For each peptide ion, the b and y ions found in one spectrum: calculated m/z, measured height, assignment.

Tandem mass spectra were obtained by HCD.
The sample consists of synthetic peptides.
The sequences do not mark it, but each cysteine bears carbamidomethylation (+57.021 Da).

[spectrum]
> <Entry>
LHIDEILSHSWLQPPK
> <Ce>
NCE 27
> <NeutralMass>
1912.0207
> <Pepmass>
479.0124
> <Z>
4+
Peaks
596.827 / 1000 y10 2+
479.261 / 838 b4
608.304 / 826 b5
341.218 / 806 y3
540.285 / 363 y9 2+
496.769 / 329 y8 2+
251.150 / 302 b2
244.166 / 236 y2
666.341 / 190 b11 2+
721.388 / 172 b6
855.472 / 157 y7
573.301 / 152 b10 2+
147.113 / 116 y1
653.369 / 110 y11 2+
364.234 / 87 b3
722.883 / 76 b12 2+
478.930 / 73 y12 3+
469.277 / 66 y4
768.440 / 65 y6
582.361 / 62 y5
171.113 / 61 y3 2+
304.656 / 29 b5 2+

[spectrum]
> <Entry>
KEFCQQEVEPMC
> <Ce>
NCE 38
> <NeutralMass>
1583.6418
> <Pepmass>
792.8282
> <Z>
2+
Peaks
179.048 / 1000 y1
310.089 / 412 y2
407.142 / 354 y3
950.404 / 113 b7
1049.472 / 57 b8
1178.515 / 55 b9
821.361 / 52 b6
405.213 / 47 b3
565.244 / 46 b4
258.145 / 42 b2
475.705 / 17 b7 2+
411.184 / 15 b6 2+

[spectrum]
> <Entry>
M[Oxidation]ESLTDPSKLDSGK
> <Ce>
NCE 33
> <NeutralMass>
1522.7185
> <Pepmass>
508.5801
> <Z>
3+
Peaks
416.232 / 1000 y8 2+
291.166 / 255 y3
831.457 / 183 y8
624.328 / 172 y12 2+
519.277 / 160 y5
524.269 / 139 y10 2+
734.404 / 128 y7
277.085 / 128 b2
473.746 / 100 y9 2+
647.372 / 91 y6
147.113 / 79 y1
406.193 / 77 y4
580.812 / 73 y11 2+
364.117 / 53 b3
1047.532 / 48 y10
204.134 / 46 y2
946.484 / 41 y9
688.849 / 30 y13 2+
324.190 / 27 y6 2+
367.706 / 27 y7 2+
693.276 / 25 b6
503.232 / 18 b9 2+
477.201 / 10 b4
578.249 / 7 b5
617.287 / 5 b11 2+
1160.616 / 4 y11

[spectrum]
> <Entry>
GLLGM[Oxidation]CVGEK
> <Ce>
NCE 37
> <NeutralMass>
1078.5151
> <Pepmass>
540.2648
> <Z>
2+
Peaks
796.333 / 1000 y7
171.113 / 776 b2
333.177 / 731 y3
592.276 / 481 y5
432.245 / 351 y4
147.113 / 288 y1
909.417 / 232 y8
739.311 / 185 y6
455.212 / 92 y8 2+
276.155 / 90 y2
370.159 / 59 y6 2+
284.197 / 55 b3
648.284 / 35 b6
398.670 / 27 y7 2+
341.218 / 20 b4
488.254 / 5 b5

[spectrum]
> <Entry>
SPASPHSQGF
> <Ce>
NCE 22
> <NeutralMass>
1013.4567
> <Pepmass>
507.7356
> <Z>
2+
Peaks
464.220 / 1000 y9 2+
830.379 / 647 y8
759.342 / 521 y7
672.310 / 518 y6
185.092 / 404 b2
256.129 / 361 b3
343.161 / 285 b4
425.196 / 244 b9 2+
396.685 / 226 b8 2+
415.693 / 183 y8 2+
223.108 / 155 y2
792.363 / 140 b8
166.086 / 112 y1
577.273 / 110 b6
575.257 / 105 y5
849.385 / 102 b9
438.198 / 77 y4
664.305 / 44 b7
351.166 / 37 y3
927.432 / 25 y9

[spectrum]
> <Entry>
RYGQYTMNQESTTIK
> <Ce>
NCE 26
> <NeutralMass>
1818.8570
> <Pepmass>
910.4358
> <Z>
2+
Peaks
147.113 / 1000 y1
1271.547 / 900 b10
636.277 / 856 b10 2+
900.403 / 787 b7
549.324 / 397 y5
1560.675 / 314 b13
260.197 / 306 y2
1142.505 / 305 b9
679.793 / 292 b11 2+
361.245 / 281 y3

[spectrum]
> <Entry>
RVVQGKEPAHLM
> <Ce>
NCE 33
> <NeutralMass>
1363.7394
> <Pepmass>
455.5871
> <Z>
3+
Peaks
551.809 / 1000 b10 2+
483.280 / 742 b9 2+
399.235 / 315 b7 2+
540.325 / 293 b5
568.291 / 231 y5
355.245 / 220 b3
263.142 / 150 y2
400.201 / 140 y3
150.058 / 130 y1
668.420 / 125 b6
797.463 / 78 b7
256.177 / 56 b2
697.334 / 54 y6
284.649 / 53 y5 2+
447.761 / 51 b8 2+
471.238 / 47 y4
965.553 / 31 b9
882.450 / 24 y8
608.352 / 19 b11 2+
242.156 / 19 b4 2+
334.714 / 13 b6 2+
825.429 / 12 y7

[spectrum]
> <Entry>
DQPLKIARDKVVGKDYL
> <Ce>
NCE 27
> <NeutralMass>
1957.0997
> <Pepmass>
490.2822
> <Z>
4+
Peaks
572.345 / 1000 y15 3+
244.093 / 231 b2
752.946 / 82 y13 2+
595.309 / 72 y5
132.102 / 52 y1
694.377 / 45 y6
688.898 / 41 y12 2+
583.338 / 34 b10 2+
609.676 / 34 b16 3+
539.994 / 30 y14 3+
632.872 / 28 b11 2+
502.300 / 24 y13 3+
809.488 / 23 y14 2+
347.692 / 21 y6 2+
632.356 / 21 y11 2+
295.165 / 20 y2
793.445 / 14 y7
555.321 / 11 b15 3+
422.251 / 9 b11 3+
459.601 / 9 y12 3+
397.226 / 6 y7 2+
455.273 / 6 b12 3+
461.274 / 5 y8 2+
596.838 / 5 y10 2+
516.979 / 4 b14 3+
538.287 / 4 y4
341.146 / 3 b3
410.192 / 2 y3
921.540 / 2 y8

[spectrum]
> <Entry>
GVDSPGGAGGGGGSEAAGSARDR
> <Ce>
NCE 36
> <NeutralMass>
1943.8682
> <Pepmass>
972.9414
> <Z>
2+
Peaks
837.383 / 1000 y20 2+
175.119 / 250 y1
793.867 / 232 y19 2+
828.372 / 111 b21 2+
745.341 / 62 y18 2+
894.896 / 59 y21 2+
157.097 / 55 b2
272.124 / 55 b3
803.412 / 46 y8
688.319 / 45 y16 2+
652.801 / 43 y15 2+
716.830 / 39 y17 2+
1770.764 / 38 b22
595.779 / 34 y13 2+
1499.636 / 32 b20
1788.786 / 30 y21
698.310 / 28 b9
1133.529 / 26 y12
1304.594 / 24 y15
1586.727 / 21 y19
661.338 / 20 y6
359.156 / 19 b4

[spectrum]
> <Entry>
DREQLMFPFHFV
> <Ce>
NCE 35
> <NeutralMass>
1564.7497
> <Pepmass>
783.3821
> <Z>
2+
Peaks
1164.551 / 1000 b9
920.429 / 681 b7
773.361 / 335 b6
402.214 / 324 y3
651.308 / 302 b10 2+
265.155 / 154 y2
642.321 / 121 b5
460.718 / 113 b7 2+
646.335 / 100 y5
724.843 / 93 b11 2+
509.245 / 85 b8 2+
1301.609 / 46 b10
387.184 / 43 b6 2+
793.403 / 42 y6
401.178 / 42 b3
1017.482 / 35 b8
272.135 / 26 b2
549.282 / 21 y4
725.869 / 20 y11 2+
924.444 / 12 y7
118.086 / 6 y1

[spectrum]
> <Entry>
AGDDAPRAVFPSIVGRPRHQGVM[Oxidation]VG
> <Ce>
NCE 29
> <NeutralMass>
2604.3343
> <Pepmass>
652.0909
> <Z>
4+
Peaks
845.440 / 1000 y24 3+
811.085 / 921 b23 3+
803.436 / 903 y15 2+
826.432 / 536 y23 3+
788.090 / 465 y22 3+
853.416 / 460 b9
754.909 / 397 y14 2+
1000.485 / 380 b10
726.069 / 373 y20 3+
535.960 / 275 y15 3+
129.066 / 268 b2
805.426 / 241 b16 2+
762.073 / 227 b22 3+
175.108 / 200 y2
749.748 / 177 y21 3+
876.970 / 176 y16 2+
244.093 / 151 b3
711.393 / 144 y13 2+
377.678 / 135 b8 2+
729.051 / 102 b21 3+
359.120 / 101 b4
754.348 / 95 b8
427.212 / 77 b9 2+
605.317 / 74 y11 2+
654.851 / 73 y12 2+
430.157 / 54 b5